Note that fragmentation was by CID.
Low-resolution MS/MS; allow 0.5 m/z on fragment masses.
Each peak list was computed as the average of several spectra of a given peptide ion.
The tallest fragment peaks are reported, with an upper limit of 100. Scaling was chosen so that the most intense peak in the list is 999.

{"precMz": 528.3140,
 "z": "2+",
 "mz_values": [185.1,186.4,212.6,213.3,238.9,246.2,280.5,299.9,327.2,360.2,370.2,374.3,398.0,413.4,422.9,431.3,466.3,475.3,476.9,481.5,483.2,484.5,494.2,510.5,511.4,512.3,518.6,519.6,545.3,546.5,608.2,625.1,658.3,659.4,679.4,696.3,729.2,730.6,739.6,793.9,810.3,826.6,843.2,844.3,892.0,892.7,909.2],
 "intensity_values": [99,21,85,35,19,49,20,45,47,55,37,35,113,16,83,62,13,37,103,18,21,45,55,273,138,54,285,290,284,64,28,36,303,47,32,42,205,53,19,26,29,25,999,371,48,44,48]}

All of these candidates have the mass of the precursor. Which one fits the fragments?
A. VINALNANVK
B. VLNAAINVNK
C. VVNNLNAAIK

Candidate A: VINALNANVK. The b and y ion matches total 15 for A, 9 for B and 1 for C.

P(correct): 0.99
Fragment matches:
| m/z | ion |
|---|---|
| 246.2 | y(2) +VK |
| 360.2 | y(3) +N |
| 431.3 | y(4) +A |
| 545.3 | y(5) +N |
| 658.3 | y(6) +L |
| 729.2 | y(7) +A |
| 843.2 | y(8) +N |
| 213.3 | b(2) +VI |
| 327.2 | b(3) +N |
| 398.0 | b(4) +A |
| 696.3 | b(7) +LNA |
| 810.3 | b(8) +N |
| 494.2 | b(5)-NH3 |
| 608.2 | b(6)-NH3 |
| 679.4 | b(7)-NH3 |
| 185.1 | a(2) |
| 370.2 | a(4) |
| 519.6 | parent-H2O^2 |
| 659.4 | y(6)+i |
| 844.3 | y(8)+i |